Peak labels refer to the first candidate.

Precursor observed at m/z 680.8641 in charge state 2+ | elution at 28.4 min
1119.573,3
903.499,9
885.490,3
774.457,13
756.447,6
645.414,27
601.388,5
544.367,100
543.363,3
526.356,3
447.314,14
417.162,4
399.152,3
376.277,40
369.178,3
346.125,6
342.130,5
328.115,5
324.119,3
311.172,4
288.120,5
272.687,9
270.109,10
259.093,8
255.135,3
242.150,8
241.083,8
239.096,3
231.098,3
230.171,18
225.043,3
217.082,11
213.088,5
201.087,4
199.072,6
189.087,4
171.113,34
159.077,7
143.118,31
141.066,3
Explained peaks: 376.277 is y1; 447.314 is y2; 544.367 is y3; 645.414 is y4; 774.457 is y5; 903.499 is y6; 1119.573 is y8; 171.113 is b2; 242.150 is b3; 526.356 is y3-H2O; 756.447 is y5-H2O; 885.490 is y6-H2O; 311.172 is b4-H2O; 143.118 is a2; 141.066 is int(AS-H2O); 159.077 is int(AS); 189.087 is int(SE-CO); 199.072 is int(SE-H2O); 213.088 is int(ET-H2O); 217.082 is int(SE); 231.098 is int(ET); 241.083 is int(EE-H2O); 259.093 is int(EE); 270.109 is int(ASE-H2O); 288.120 is int(ASE); 328.115 is int(SEE-H2O); 346.125 is int(SEE); 417.162 is int(ASEE); 230.171 is cleaved tag
Putative peptide: AVASEEETPAK[+229.1629]
Confidence: 99%
Modifications: a TMT 6/10/11-plex tag on K11 | Monoisotopic mass: 1359.7085 Da | Protein match: Neurofilament heavy polypeptide (Nefh, P19246) | Protein positions: 962-972 | Neutral mass: 1359.714 Da

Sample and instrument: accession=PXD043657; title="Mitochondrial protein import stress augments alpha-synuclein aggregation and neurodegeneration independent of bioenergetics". Sample organism: Mus musculus. The sample: material: spinal cord, Triton X-100 insoluble fraction; extract: 0.5% Triton X-100 insoluble fraction. For digestion, trypsin was used. Note that the instrument was Orbitrap Fusion Lumos.